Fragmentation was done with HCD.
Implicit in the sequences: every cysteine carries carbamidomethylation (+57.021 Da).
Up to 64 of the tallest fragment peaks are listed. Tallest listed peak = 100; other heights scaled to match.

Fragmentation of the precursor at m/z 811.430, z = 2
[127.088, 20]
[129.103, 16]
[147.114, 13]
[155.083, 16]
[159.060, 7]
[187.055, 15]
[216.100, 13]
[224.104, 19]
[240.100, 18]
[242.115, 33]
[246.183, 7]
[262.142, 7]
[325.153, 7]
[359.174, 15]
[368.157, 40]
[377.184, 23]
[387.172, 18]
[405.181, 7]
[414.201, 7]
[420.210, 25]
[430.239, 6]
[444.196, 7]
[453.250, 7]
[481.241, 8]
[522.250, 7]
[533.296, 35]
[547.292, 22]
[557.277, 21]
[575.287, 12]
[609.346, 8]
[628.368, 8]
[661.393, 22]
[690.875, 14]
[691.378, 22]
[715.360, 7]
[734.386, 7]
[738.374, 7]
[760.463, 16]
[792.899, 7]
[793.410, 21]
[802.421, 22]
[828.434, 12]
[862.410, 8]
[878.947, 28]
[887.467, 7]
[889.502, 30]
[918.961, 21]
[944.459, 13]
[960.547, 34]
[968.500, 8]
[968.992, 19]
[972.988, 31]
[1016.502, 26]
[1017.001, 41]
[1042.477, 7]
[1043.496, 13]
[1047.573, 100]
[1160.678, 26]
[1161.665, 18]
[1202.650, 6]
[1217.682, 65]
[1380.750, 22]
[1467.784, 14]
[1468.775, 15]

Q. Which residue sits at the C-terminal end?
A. It is serine (S).

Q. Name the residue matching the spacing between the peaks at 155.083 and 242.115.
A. Delta = 87.032; match: serine (S) (residue mass 87.032).

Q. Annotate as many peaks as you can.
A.
533.296: y5
661.393: y6 +K
760.463: y7 +V
889.502: y8 +E
960.547: y9 +A
1047.573: y10 +S
1160.678: y11 +L
1217.682: y12 +G
609.346: y12(2+)
1380.750: y13 +Y
690.875: y13(2+)
1467.784: y14 +S
734.386: y14(2+)
155.083: b2 +GP
242.115: b3 +S
405.181: b4 +Y
575.287: b6 +GL
862.410: b9 +SAE
224.104: b3-H2O
387.172: b4-H2O
444.196: b5-H2O
557.277: b6-H2O
127.088: a2
377.184: a4
547.292: a6
802.421: p-H2O(2+)
691.378: y13(2+) 13C
1468.775: y14 13C

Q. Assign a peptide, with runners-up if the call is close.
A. GPSYGLSAEVKN[+0.9840]KIAS, probability 99%

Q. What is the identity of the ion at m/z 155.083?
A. The signal at m/z 155.083 is annotated b2: the first 2 residues (GP), charge 1+.

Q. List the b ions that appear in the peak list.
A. b2, b3, b4, b6 and b9.

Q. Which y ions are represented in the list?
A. y5, y6, y7, y8, y9, y10, y11, y12, y13 and y14.

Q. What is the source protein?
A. Calponin-3 (CNN3, Q15417), residues 7 to 22.